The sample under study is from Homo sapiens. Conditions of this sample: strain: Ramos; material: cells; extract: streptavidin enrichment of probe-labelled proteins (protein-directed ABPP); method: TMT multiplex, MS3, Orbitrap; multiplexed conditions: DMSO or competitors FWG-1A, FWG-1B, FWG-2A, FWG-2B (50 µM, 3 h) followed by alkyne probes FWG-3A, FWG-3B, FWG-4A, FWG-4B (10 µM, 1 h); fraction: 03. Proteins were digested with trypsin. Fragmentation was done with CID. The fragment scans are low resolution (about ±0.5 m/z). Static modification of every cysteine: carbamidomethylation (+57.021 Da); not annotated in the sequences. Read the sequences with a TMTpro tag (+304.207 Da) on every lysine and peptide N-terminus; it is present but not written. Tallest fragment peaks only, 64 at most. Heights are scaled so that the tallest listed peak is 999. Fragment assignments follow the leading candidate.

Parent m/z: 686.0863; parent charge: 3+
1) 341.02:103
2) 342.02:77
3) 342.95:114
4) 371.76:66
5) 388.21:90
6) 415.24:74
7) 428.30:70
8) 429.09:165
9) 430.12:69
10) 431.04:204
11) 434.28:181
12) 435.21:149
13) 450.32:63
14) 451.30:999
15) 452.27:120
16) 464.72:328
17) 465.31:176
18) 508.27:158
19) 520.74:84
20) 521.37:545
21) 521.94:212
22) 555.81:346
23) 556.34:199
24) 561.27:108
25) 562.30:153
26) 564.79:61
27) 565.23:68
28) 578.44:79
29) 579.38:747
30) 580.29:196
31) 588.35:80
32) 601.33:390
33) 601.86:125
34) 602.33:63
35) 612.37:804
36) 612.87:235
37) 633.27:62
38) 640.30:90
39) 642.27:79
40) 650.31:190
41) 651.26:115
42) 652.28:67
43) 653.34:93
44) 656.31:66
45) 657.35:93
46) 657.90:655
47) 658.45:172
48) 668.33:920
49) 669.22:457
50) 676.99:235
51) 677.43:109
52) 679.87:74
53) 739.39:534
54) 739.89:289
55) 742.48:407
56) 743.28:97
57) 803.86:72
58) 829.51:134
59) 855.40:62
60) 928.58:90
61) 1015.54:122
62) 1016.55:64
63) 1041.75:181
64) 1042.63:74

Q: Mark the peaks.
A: 451.30 y1, 579.38 y2, 742.48 y3, 371.76 y3²⁺, 855.40 y4, 428.30 y4²⁺, 1015.54 y5, 508.27 y5²⁺, 564.79 y6²⁺, 588.35 b3, 829.51 b5, 928.58 b6, 464.72 b6²⁺, 1041.75 b7, 521.37 b7²⁺, 601.33 b8²⁺, 657.90 b9²⁺, 739.39 b10²⁺, 434.28 y1-NH3, 562.30 y2-NH3, 452.27 y1+i, 580.29 y2+i, 743.28 y3+i, 1016.55 y5+i, 1042.63 b7+i

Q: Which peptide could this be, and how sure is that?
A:
#1 AVLLQVICLYQK	99%